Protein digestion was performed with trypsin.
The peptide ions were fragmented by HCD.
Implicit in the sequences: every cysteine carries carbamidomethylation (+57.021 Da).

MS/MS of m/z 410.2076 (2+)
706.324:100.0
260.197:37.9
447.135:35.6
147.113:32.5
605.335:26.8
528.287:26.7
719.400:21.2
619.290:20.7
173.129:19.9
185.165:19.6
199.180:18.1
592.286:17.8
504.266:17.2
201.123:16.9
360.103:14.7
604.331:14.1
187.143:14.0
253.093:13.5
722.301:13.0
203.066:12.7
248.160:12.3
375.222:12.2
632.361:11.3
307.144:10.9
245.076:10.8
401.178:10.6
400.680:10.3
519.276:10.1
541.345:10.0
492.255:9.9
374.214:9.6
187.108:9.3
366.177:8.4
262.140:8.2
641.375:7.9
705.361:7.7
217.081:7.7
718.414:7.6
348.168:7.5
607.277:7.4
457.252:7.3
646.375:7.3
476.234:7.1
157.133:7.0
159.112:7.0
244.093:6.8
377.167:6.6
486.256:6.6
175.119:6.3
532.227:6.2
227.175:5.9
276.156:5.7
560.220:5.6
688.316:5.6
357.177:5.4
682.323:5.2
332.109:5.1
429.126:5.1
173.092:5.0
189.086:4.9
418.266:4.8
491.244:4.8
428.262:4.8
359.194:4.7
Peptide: ISDEDLK - 0.99
Modifications: none | Mass error: -1.8 ppm | Cleavages seen: 6 of 6 | Protein's organism: Bdellovibrio bacteriovorus | Observed mass: 818.401 Da
Fragment ions:
147.113 → y1
173.129 → a2
201.123 → b2
260.197 → y2
332.109 → internal SDE
360.103 → internal DED
375.222 → y3
447.135 → internal SDED
486.256 → y4-H2O
504.266 → y4
532.227 → a5
560.220 → b5
619.290 → y5
688.316 → y6-H2O
706.324 → y6
Apparently also in the isolation window: VDMVDDK (2+, m/z 411.19): y2 262.140, y3 377.167, y4 476.234, y5 607.277, y6 722.301